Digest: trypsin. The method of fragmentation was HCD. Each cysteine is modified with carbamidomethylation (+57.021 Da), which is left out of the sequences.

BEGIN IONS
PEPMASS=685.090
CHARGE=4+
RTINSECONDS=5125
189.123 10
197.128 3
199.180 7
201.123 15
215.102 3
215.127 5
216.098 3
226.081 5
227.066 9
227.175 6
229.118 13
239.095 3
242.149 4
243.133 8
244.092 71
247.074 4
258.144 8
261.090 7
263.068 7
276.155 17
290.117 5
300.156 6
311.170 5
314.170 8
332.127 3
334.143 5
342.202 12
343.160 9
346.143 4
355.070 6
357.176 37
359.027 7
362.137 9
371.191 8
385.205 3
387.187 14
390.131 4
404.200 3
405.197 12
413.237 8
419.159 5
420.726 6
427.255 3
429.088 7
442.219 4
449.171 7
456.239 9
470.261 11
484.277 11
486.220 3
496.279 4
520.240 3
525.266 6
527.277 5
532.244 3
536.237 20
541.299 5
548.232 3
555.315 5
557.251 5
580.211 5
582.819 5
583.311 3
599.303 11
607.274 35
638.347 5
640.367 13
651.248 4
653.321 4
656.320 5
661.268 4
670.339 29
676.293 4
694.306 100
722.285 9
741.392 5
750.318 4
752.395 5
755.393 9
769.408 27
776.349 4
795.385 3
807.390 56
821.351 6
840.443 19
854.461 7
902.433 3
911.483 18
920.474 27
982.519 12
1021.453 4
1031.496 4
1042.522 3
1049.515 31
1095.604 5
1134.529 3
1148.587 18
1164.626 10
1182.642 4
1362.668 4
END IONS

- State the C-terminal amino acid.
  Lysine, written K.

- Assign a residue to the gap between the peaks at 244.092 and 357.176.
  The separation is 113.084, consistent with leucine or isoleucine (L/I) at residue mass 113.084.

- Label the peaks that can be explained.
  276.155 [y2 +EK] | 405.197 [y3 +E] | 536.237 [y4 +M] | 607.274 [y5 +A] | 694.306 [y6 +S] | 807.390 [y7 +I] | 404.200 [y7^2] | 920.474 [y8 +L] | 1049.515 [y9 +E] | 525.266 [y9^2] | 1148.587 [y10 +V] | 1362.668 [y12 +DV] | 244.092 [b2 +DQ] | 357.176 [b3 +I] | 470.261 [b4 +I] | 599.303 [b5 +E] | 670.339 [b6 +A] | 769.408 [b7 +V] | 840.443 [b8 +A] | 911.483 [b9 +A] | 1042.522 [b10 +M] | 258.144 [y2-H2O] | 387.187 [y3-H2O] | 676.293 [y6-H2O] | 226.081 [b2-H2O] | 227.066 [b2-NH3] | 216.098 [a2] | 199.180 [internal-II-CO] | 201.123 [internal-IS] | 215.102 [internal-DV] | 227.175 [internal-II] | 242.149 [internal-QI] | 243.133 [internal-IE] | 261.090 [internal-ME] | 263.068 [internal-M(+15.99)D] | 290.117 [internal-AMS] | 300.156 [internal-EAV] | 314.170 [internal-IEA] | 332.127 [internal-AME] | 334.143 [internal-SVM(+15.99)] | 362.137 [internal-VM(+15.99)D] | 371.191 [internal-EAVA] | 390.131 [internal-MEE] | 419.159 [internal-SAME] | 427.255 [internal-IIEA] | 449.171 [internal-SVM(+15.99)D]

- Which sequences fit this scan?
  DQIIEAVAAMSVM(+15.99)DVVELISAMEEK, fairly confident; else DQIIEAVAAM(+15.99)SVMDVVELISAMEEK, doubtful
Same sequence; the site is what is uncertain.
Probably co-isolated: LDLAAGVDVQISLG (2+), giving 189.123 [y2] | 229.118 [b2] | 342.202 [b3] | 413.237 [b4] | 484.277 [b5] | 541.299 [b6] | 640.367 [b7] | 755.393 [b8] | 854.461 [b9] | 982.519 [b10] | 1095.604 [b11]